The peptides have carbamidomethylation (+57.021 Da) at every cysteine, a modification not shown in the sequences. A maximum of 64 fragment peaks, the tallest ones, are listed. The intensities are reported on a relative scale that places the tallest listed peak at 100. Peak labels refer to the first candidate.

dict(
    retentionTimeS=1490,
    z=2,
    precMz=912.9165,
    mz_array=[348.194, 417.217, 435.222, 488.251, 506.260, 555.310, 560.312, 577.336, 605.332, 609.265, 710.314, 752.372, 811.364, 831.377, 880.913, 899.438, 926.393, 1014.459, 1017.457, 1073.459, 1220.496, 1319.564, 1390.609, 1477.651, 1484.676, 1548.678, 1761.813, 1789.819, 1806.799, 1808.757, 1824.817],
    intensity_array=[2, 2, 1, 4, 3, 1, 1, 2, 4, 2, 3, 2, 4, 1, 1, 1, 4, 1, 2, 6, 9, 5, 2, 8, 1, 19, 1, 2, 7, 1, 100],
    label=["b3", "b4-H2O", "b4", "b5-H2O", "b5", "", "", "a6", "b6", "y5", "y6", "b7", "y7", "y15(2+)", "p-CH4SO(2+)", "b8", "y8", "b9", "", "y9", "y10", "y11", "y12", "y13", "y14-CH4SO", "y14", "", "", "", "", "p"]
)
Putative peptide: YLASAVM(ox)FDTTTNSCK
Chance of being right: 99%
Other contenders: none in contention
Mods: oxidation on M7; Formula: C77H121N19O28S2; Calculated mass: 1823.8070 Da; Precursor mass error: +6.3 ppm; Matched intensity: 92%; Bond coverage: 11 of 15; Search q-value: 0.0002; Neutral mass: 1823.818 Da; Order not shown by the fragments: T12-K16

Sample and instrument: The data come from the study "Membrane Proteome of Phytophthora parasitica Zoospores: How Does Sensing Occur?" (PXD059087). The sample material stems from Phytophthora nicotianae. Sample details: material: zoospore cell body membrane fraction; time: zoospore stage; medium: V8 liquid medium, then 2% water agar for 7 days, zoospores released in water; extract: membrane-enriched (Mem-PER), SDS-PAGE gel band in-gel tryptic digest. Digest: trypsin. Acquisition instrument: timsTOF Pro.